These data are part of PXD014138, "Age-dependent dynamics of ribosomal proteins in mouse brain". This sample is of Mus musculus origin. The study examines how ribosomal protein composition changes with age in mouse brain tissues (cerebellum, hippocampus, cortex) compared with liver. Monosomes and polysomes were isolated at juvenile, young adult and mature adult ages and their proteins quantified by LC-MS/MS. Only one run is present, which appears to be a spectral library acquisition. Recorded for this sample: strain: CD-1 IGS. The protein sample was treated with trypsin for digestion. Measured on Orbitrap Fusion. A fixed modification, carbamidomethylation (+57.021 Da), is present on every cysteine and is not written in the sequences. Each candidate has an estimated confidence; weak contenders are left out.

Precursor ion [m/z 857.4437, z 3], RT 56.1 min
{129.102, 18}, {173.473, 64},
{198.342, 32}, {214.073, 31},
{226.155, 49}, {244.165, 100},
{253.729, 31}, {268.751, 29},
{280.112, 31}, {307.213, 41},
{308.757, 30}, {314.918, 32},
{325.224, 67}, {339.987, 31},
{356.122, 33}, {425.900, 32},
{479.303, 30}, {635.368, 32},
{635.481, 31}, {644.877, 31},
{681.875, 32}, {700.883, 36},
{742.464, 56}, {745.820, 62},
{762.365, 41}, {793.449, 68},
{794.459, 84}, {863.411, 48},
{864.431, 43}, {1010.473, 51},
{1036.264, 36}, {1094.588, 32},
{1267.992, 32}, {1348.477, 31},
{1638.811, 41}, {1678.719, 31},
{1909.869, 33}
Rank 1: KPVPPKPEDLSVICFTSGTTGDPK
Estimated probability: 90%
Modifications: only the fixed ones | Error: -0.2 ppm | Matched intensity: 29% | Backbone bonds with an ion: 6 of 23 | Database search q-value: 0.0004 | Measured neutral mass: 2569.309 Da | Order taken from the database: K1-P2, P4-C14, S17-D22, P23-K24
Annotated peaks:
  244.17 y2
  762.37 y8
  863.41 y9
  1010.47 y10
  226.16 b2
  325.22 b3
  129.10 y1-H2O
  307.21 b3-H2O
  635.37 b12-H2O²⁺